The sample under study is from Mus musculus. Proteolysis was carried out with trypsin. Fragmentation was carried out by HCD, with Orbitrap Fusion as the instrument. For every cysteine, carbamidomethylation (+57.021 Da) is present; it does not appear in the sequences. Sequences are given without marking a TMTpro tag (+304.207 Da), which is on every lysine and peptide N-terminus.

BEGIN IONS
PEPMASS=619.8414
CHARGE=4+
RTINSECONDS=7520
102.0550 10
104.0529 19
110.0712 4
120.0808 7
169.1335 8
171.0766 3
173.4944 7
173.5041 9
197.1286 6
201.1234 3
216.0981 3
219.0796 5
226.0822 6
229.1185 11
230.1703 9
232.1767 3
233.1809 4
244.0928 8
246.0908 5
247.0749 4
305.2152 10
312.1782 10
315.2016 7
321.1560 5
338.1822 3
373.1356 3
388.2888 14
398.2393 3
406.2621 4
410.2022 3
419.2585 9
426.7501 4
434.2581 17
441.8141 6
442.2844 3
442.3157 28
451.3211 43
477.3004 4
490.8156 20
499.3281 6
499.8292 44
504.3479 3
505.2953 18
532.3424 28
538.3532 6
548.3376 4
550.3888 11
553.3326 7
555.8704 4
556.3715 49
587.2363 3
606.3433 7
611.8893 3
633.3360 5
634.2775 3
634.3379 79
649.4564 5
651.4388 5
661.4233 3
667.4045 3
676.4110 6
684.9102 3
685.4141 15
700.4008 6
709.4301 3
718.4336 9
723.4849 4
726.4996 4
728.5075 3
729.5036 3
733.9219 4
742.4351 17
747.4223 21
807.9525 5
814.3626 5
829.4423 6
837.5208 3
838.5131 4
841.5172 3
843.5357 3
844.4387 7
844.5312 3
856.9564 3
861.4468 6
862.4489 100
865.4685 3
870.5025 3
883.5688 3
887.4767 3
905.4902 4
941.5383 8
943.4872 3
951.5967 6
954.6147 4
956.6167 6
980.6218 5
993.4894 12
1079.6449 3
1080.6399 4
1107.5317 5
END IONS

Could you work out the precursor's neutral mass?
2475.336 Da = 4 × (m/z − 1.00728).

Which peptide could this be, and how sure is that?
EAELDMNEELDKK
Est. probability: 0.99

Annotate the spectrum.
imm E at 102.0550; imm M at 104.0529; internal LD-CO at 201.1234; internal NE-CO at 216.0981; internal DM-CO at 219.0796; internal NE-H2O at 226.0822; internal LD at 229.1185; internal NE at 244.0928; internal MN at 246.0908; internal DM at 247.0749; cleaved tag at 305.2152; internal NEE at 373.1356; a_1 at 406.2621; b_1 at 434.2581; y_2^2+ at 442.3157; y_1 at 451.3211; a_2 at 477.3004; y_3^2+ at 499.8292; b_2 at 505.2953; internal DK at 548.3376; y_4^2+ at 556.3715; a_3 at 606.3433; y_5-H2O^2+ at 611.8893; b_3 at 634.3379; internal LDK at 661.4233; y_6-H2O^2+ at 676.4110; y_6^2+ at 685.4141; y_7-NH3^2+ at 733.9219; y_7^2+ at 742.4351; b_4 at 747.4223; y_8^2+ at 807.9525; b_5-H2O at 844.4387; y_9-NH3^2+ at 856.9564; b_5 at 862.4489; y_9^2+ at 865.4685; b_6 at 993.4894; b_7 at 1107.5317